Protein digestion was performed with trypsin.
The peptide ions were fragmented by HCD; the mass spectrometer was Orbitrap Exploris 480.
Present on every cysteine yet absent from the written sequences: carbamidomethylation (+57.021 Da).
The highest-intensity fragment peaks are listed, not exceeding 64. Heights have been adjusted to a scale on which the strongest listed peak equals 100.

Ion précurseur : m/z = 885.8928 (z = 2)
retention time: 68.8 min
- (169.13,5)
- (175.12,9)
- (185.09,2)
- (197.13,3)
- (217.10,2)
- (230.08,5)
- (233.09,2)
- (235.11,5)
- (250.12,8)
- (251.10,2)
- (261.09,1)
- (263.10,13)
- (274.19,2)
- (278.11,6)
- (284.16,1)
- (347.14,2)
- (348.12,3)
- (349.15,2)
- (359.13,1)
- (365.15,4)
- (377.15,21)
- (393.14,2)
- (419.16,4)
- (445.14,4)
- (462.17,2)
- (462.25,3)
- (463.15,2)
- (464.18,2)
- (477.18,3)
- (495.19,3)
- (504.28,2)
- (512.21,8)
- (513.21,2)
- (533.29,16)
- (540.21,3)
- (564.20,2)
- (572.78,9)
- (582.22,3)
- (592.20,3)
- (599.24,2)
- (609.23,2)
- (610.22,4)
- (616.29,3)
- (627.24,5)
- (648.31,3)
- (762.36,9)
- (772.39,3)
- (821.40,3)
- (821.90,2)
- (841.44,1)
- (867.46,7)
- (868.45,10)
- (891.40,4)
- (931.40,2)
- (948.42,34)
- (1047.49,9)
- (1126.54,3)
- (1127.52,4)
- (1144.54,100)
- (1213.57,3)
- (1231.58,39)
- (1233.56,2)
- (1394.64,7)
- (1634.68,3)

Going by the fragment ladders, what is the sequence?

The precursor is at m/z 885.8928, its charge is 2+, and its neutral mass is 1769.771 Da.

From a start of water plus a proton (19.018), the y ions read from the C-terminal end:
y1 175.12: +156.10 = R
y2 274.19: +99.07 = V
y4 462.25: +188.06 = possibly G + M, or S + T
y5 533.29: +71.04 = A
y6 648.31: +115.02 = D
y7 762.36: +114.05 = N
y8 891.40: +129.04 = E
y9 948.42: +57.02 = G
y10 1047.49: +99.07 = V
y11 1144.54: +97.05 = P
y12 1231.58: +87.04 = S
y13 1394.64: +163.06 = Y
Last y -> MH+ (whole peptide): 376.14 = unidentified residues

Start at 1.007 (a proton) and follow the b series from the N-terminus:
b2 263.10: +262.09 = possibly D + F, or M + M
b3 377.15: +114.05 = N
b4 540.21: +163.06 = Y
b5 627.24: +87.03 = S

Sequence with mass gaps: (262.09 Da)NYSPVGENDA(188.06 Da)VR.

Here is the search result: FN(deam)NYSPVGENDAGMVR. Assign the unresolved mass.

Gap 262.09 -> FN(deam) (262.095)
Gap 188.06 -> GM (188.062)
The whole peptide comes to 1769.768 Da, against 1769.771 measured.

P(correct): 98%
Fragment assignments:
- y11, 1144.54
- y12, 1231.58
- y9, 948.42
- b3, 377.15
- y5, 533.29
- b2, 263.10
- y11^2+, 572.78
- y7, 762.36
- y10, 1047.49
- y1, 175.12
- int(NY-CO), 250.12
- a4, 512.21
- y13, 1394.64
- int(NY), 278.11
- a2, 235.11
- int(PV-CO), 169.13
- int(N(deam)N), 230.08
- b5, 627.24
- y8, 891.40
- y11-NH3, 1127.52
- int(NYS), 365.15
- b5-NH3, 610.22
- y4, 462.25
- b4, 540.21
- y6, 648.31
- int(PV), 197.13
- y11-H2O, 1126.54
- y12^2+, 616.29
- y12-H2O, 1213.57
- int(N(deam)NY), 393.14
- b5-H2O, 609.23
- y2, 274.19
- int(NYS-H2O), 347.14
- int(SP), 185.09
- y9-NH3, 931.40
- a3, 349.15
- b3-H2O, 359.13
- int(SPV), 284.16